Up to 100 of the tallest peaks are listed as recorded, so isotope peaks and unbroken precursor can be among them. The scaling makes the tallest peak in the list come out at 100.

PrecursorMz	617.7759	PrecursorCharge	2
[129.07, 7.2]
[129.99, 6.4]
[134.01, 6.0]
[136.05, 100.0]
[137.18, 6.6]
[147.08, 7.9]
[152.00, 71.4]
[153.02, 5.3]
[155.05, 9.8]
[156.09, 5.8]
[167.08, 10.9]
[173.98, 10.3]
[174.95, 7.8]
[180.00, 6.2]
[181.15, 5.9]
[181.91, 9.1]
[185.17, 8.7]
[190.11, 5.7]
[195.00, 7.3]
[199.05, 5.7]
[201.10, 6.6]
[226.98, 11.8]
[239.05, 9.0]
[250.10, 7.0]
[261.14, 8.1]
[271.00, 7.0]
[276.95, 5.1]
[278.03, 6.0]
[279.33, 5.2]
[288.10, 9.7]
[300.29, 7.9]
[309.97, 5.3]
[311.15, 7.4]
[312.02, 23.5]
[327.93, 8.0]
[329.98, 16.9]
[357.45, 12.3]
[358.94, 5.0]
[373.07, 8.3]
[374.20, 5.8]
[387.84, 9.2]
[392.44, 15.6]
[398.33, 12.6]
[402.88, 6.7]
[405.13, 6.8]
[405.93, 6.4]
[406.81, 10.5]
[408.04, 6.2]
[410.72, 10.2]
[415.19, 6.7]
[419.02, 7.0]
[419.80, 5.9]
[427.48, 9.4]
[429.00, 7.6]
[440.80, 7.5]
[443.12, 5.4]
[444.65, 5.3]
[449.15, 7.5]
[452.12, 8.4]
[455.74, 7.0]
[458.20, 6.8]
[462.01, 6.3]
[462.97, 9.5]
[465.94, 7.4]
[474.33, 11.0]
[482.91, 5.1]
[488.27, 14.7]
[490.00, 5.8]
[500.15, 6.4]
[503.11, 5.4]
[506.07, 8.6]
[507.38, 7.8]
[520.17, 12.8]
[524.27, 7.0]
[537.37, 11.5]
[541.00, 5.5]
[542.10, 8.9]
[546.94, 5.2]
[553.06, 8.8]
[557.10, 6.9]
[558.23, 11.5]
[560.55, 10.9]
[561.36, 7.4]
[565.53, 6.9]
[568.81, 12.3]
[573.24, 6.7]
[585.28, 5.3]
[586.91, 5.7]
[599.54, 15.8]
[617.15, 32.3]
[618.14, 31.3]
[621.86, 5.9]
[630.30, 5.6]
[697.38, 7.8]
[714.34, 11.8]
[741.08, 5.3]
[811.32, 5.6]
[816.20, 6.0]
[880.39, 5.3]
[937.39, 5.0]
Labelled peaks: -
Shortlist: unknown
Observed mass: 1233.537 Da

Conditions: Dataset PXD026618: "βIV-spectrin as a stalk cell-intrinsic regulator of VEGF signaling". Material from Mus musculus was analysed. Sample conditions: material: endothelial cells; extract: phosphopeptide enrichment, TiO2. The peptides were measured on Orbitrap Fusion Lumos. MS2 resolution: low (0.5 m/z tolerance).